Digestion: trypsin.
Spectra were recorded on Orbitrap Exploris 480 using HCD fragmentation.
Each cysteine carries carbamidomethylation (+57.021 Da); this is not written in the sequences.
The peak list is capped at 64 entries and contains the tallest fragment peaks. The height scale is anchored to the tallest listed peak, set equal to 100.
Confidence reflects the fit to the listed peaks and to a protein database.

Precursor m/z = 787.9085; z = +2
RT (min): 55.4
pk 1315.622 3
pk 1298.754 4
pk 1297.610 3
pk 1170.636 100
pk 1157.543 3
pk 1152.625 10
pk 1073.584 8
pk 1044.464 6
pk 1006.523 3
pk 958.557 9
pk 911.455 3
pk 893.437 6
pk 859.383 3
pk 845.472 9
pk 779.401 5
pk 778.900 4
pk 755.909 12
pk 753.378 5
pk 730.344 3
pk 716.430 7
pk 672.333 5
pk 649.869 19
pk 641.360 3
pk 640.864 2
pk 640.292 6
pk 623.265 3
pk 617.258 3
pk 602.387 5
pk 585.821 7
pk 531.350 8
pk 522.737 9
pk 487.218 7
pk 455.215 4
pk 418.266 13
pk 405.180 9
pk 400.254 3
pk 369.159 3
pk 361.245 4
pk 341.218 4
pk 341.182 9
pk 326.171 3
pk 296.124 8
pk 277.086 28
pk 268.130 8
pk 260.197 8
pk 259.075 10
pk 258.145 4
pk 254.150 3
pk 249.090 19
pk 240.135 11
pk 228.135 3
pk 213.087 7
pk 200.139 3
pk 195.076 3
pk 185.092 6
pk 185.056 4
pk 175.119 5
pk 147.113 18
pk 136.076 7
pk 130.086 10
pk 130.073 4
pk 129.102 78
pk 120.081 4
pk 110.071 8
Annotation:
y1 +K: 147.11
y2 +I: 260.20
y3 +T: 361.25
y4 +G: 418.27
y5 +L: 531.35
y6 +A: 602.39
y7 +N: 716.43
y8 +E: 845.47
y9 +I: 958.56
y10 +D: 1073.58
y11 +P: 1170.64
y11²⁺: 585.82
y12²⁺ +K: 649.87
b2 +M(+15.99)E: 277.09
b3 +K: 405.18
b5 +PD: 617.26
b6 +I: 730.34
b7 +E: 859.38
b8²⁺ +N: 487.22
b9 +A: 1044.46
b9²⁺: 522.74
b10 +L: 1157.54
b12 +GT: 1315.62
y1-H2O: 129.10
y1-NH3: 130.09
y4-H2O: 400.25
y11-H2O: 1152.63
y12-H2O²⁺: 640.86
y12-NH3²⁺: 641.36
b2-CH4SO: 213.09
b2-H2O: 259.08
b3-CH4SO: 341.18
b12-H2O: 1297.61
a2: 249.09
prec-CH4SO²⁺: 755.91
prec-H2O²⁺: 778.90
prec-NH3²⁺: 779.40
internal EK-H2O: 240.14
internal EK: 258.15
internal PDI: 326.17
internal PDIE: 455.22
internal PDIENA: 640.29
Peptide call: M(+15.99)EKPDIENALGTIK
Confidence in the match: 0.99
Mods: oxidation on M1; Chemical formula: C67H115N17O24S; Theoretical neutral mass: 1573.8022 Da; Mass error: +0.2 ppm; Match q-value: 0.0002; Order taken from the database: M1-E2